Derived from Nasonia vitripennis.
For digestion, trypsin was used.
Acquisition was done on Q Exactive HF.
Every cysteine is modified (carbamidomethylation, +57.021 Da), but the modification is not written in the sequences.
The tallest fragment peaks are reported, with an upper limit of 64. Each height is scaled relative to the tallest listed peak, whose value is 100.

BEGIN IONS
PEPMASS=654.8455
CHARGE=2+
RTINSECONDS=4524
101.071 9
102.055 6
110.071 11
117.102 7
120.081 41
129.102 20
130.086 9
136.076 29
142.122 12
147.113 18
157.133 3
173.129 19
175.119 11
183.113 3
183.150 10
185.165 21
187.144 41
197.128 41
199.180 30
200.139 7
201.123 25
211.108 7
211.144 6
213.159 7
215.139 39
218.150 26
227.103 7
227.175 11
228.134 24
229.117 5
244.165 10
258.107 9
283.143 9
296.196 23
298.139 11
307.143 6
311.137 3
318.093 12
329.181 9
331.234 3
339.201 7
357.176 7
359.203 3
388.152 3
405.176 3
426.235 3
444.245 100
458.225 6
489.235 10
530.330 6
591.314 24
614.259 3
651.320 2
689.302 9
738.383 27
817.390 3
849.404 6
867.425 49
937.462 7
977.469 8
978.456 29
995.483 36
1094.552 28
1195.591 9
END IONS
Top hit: ITVQEFFPEAK
ID confidence: 0.99
Molecular formula: C62H93N13O18 | Precursor error: +0.2 ppm | Cleavages seen: 9 of 10 | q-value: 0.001 | Source protein: Menorin-like domain-containing protein (100115541, A0A7M7ILL9) | Location: 22-32 | Species: Nasonia vitripennis | Measured neutral mass: 1307.676 Da | Specificity: one end was not made by the enzyme
Annotation:
| m/z | ion |
|---|---|
| 101.071 | immonium Q |
| 102.055 | immonium E |
| 120.081 | immonium F |
| 129.102 | y1-18 |
| 130.086 | y1-17 |
| 147.113 | y1 |
| 187.144 | a2 |
| 197.128 | b2-18 |
| 200.139 | y2-18 |
| 201.123 | y2-17 |
| 215.139 | b2 |
| 218.150 | y2 |
| 227.103 | internal-PE |
| 228.134 | internal-VQ |
| 258.107 | internal-QE |
| 296.196 | b3-18 |
| 298.139 | internal-PEA |
| 329.181 | y3-18 |
| 357.176 | internal-VQE |
| 405.176 | internal-QEF |
| 426.235 | y4-18 |
| 444.245 | y4 |
| 458.225 | internal-TVQE |
| 489.235 | y8-18^2+ |
| 591.314 | y5 |
| 738.383 | y6 |
| 867.425 | y7 |
| 977.469 | y8-18 |
| 978.456 | y8-17 |
| 995.483 | y8 |
| 1094.552 | y9 |
| 1195.591 | y10 |